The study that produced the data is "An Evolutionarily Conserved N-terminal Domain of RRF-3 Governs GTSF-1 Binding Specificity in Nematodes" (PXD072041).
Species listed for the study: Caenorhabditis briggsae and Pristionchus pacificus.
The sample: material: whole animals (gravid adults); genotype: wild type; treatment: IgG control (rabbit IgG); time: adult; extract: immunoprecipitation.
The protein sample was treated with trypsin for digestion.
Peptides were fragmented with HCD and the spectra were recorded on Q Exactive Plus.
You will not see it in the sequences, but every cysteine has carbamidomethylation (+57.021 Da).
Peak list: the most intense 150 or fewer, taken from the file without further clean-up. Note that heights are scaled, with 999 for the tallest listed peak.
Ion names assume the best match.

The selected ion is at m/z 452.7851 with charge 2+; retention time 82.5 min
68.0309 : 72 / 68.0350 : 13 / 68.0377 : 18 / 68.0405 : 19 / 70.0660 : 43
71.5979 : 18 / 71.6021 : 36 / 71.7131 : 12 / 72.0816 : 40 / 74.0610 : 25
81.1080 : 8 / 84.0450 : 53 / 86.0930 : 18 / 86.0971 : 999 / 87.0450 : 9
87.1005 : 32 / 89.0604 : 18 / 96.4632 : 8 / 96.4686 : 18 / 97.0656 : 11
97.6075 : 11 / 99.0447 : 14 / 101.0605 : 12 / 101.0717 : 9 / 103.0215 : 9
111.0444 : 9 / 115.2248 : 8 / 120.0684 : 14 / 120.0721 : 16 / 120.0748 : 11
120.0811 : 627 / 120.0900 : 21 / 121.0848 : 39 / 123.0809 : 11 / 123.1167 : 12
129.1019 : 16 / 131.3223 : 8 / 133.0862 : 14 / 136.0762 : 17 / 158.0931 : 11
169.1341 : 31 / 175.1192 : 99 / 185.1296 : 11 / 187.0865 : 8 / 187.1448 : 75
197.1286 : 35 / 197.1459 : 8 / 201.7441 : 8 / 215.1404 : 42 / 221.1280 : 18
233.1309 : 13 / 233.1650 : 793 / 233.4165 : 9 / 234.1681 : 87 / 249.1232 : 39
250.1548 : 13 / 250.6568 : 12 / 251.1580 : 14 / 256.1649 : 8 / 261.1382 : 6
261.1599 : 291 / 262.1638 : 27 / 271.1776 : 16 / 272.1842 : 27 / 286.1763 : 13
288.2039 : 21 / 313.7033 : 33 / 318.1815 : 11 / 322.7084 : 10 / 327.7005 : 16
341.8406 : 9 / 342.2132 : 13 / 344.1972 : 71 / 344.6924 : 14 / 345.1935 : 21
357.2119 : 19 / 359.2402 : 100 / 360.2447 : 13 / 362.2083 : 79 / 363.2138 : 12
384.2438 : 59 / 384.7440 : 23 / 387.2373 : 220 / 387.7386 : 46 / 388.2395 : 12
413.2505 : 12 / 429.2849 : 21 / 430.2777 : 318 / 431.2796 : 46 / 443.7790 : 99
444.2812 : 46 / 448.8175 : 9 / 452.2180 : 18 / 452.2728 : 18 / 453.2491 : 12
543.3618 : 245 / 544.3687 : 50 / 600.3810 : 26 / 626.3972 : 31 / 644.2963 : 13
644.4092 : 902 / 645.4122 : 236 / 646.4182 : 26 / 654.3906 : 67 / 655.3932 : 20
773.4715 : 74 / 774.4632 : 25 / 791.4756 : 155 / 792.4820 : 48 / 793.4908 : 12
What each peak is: 175.1192: y1 +R, 288.2039: y2 +L, 359.2402: y3 +A, 430.2777: y4 +A, 543.3618: y5 +L, 272.1842: y5++, 644.4092: y6 +T, 322.7084: y6++, 791.4756: y7 +F, 261.1599: b2 +LF, 362.2083: b3 +T, 158.0931: y1-NH3, 271.1776: y2-NH3, 342.2132: y3-NH3, 413.2505: y4-NH3, 626.3972: y6-H2O, 313.7033: y6-H2O++, 773.4715: y7-H2O, 387.2373: y7-H2O++, 344.1972: b3-H2O, 233.1650: a2, 443.7790: p-H2O++, 185.1296: int LA, 187.1448: int TL-CO, 197.1286: int TL-H2O, 215.1404: int TL, 221.1280: int FT-CO, 249.1232: int FT, 256.1649: int LAA, 286.1763: int TLA, 357.2119: int TLAA, 74.0610: Imm-T, 86.0971: Imm-L/I, 120.0811: Imm-F, 87.1005: Imm-L/I M+1, 121.0848: Imm-F M+1, 234.1681: a2 M+1, 262.1638: b2 M+1, 360.2447: y3 M+1, 363.2138: b3 M+1, 387.7386: y7-H2O++ M+1, 388.2395: y7-H2O++ M+2, 431.2796: y4 M+1, 444.2812: p-H2O++ M+1, 544.3687: y5 M+1, 645.4122: y6 M+1, 646.4182: y6 M+2, 792.4820: y7 M+1, 793.4908: y7 M+2
Ranking:
1) LFTLAALR (99%)
Formula: C43H73N11O10 | Monoisotopic mass: 903.5542 Da | Mass error: +1.6 ppm | Share of listed intensity explained: 85% | Protein match: Probable glutamine--tRNA ligase (WBGene00272314, A0A2A6BYL4)